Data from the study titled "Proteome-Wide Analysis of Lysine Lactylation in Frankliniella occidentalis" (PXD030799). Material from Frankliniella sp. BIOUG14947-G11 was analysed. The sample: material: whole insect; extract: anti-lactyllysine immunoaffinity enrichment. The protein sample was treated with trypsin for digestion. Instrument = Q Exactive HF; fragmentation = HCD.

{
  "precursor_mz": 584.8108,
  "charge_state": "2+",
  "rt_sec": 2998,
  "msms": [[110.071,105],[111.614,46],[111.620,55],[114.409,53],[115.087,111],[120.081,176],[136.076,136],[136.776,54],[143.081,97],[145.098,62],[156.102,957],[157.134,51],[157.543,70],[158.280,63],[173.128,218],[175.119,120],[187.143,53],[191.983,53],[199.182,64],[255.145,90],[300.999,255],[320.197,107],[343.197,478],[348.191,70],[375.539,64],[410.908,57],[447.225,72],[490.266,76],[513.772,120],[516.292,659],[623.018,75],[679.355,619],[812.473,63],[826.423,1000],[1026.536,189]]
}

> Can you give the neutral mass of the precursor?
Applying (m/z − 1.00728) × 2 yields 1167.607 Da.

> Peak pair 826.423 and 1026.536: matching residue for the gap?
The peaks are 200.113 apart, matching lysine (K) with lactylation with residue mass 200.116.

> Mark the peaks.
175.119: y1+
516.292: y4+
679.355: y5+
826.423: y6+
1026.536: y7+
513.772: y7++
143.081: b2+
343.197: b3+
490.266: b4+
255.145: y2-NH3+
115.087: a2+
320.197: K[Lactyl]F-CO internal
348.191: K[Lactyl]F internal
120.081: F immonium
136.076: Y immonium

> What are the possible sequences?
AAK[Lactyl]FYPFPR (high, 90%)

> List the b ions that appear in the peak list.
b2, b3 and b4.

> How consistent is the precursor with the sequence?
Since the calculated m/z is 584.8111, the error works out to -0.5 ppm.

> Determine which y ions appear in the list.
y1, y4, y5, y6 and y7.

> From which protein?
Protein obstructor-E (LOC113213760, A0A6J1T736, Frankliniella occidentalis), residues 163 to 171; the same sequence is also encoded elsewhere (other genes: 1).